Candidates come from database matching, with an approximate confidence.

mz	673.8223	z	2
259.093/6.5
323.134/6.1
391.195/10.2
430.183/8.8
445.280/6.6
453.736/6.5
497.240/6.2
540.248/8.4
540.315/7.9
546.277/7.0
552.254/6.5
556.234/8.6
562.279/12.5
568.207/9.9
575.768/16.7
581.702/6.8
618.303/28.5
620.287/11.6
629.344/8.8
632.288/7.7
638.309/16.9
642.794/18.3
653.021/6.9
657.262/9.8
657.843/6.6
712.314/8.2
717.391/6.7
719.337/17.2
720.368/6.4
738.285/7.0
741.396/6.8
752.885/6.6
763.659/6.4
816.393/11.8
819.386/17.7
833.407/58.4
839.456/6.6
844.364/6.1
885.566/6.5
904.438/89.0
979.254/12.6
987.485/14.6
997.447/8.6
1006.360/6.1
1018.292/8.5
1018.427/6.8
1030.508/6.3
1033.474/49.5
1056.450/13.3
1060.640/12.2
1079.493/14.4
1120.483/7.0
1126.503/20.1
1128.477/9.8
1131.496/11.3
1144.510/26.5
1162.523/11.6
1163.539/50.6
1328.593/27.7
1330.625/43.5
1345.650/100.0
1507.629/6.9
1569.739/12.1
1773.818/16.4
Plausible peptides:
1. ALEEANTDLENK, firm
Elemental formula: C55H91N15O24
Monoisotopic mass: 1345.6361 Da
Matched intensity: 29%
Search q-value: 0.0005
Protein match: Keratin, type I cytoskeletal 24 (KRT24, Q2M2I5)
Order not shown by the fragments: N6-T7, L9-K12
Matched peaks: 618.30 -> y5; 638.31 -> y11²⁺; 712.31 -> b7-NH3; 833.41 -> y7; 844.36 -> b8; 904.44 -> y8; 1033.47 -> y9; 1144.51 -> y10-H2O; 1162.52 -> y10

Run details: Sample source (organism): Homo sapiens. Biopsies lysed in HEN buffer with NBF-Cl; persulfidated proteins enriched (dimedone-based switch) or total proteome after methanol/chloroform precipitation; trypsin digestion, HLB desalting; nanoLC C18 gradient, timsTOF Pro 2 PASEF DDA; PEAKS Online. Sample conditions: material: esophageal biopsy. Enzymatic digestion was performed using trypsin. Acquisition was done on timsTOF Pro 2.